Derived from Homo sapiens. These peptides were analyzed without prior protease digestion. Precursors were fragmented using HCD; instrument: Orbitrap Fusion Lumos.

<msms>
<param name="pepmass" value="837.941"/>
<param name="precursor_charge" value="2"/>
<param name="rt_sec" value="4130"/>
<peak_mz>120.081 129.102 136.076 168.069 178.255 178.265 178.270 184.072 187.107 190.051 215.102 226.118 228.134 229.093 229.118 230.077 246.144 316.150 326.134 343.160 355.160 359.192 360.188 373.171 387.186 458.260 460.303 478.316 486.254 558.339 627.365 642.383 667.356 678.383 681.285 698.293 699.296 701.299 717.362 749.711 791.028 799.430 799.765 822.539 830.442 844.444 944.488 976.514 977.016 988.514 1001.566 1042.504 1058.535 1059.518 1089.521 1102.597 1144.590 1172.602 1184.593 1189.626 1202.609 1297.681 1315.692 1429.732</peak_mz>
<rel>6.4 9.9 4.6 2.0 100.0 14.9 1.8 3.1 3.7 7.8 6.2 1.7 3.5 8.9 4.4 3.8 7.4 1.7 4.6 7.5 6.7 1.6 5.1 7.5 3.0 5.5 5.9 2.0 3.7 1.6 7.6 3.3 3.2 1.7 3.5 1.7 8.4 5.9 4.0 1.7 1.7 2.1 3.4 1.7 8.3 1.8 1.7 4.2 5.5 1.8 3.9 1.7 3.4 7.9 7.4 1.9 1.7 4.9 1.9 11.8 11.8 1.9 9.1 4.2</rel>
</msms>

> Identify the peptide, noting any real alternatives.
VDTGIGMTKADLINNL
Confidence: near certain

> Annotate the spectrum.
246.144 → y2
360.188 → y3
1001.566 → y9
1189.626 → y11
215.102 → b2
316.150 → b3
373.171 → b4
486.254 → b5
1089.521 → b11
1202.609 → b12
1315.692 → b13
1429.732 → b14
228.134 → y2-18
229.118 → y2-17
343.160 → y3-17
1172.602 → y11-17
355.160 → b4-18
1184.593 → b12-18
1297.681 → b13-18
187.107 → a2
458.260 → a5
387.186 → internal-DTGI

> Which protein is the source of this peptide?
Heat shock protein HSP 90-alpha A2 (HSP90AA2P, Q14568), residues 92 to 107; it is shared, with other genes numbering 5.

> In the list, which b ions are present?
b2, b3, b4, b5, b11, b12, b13 and b14.

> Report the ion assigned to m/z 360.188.
The peak at m/z 360.188 is the ion y3, which here means the last 3 residues (NNL), charge 1+.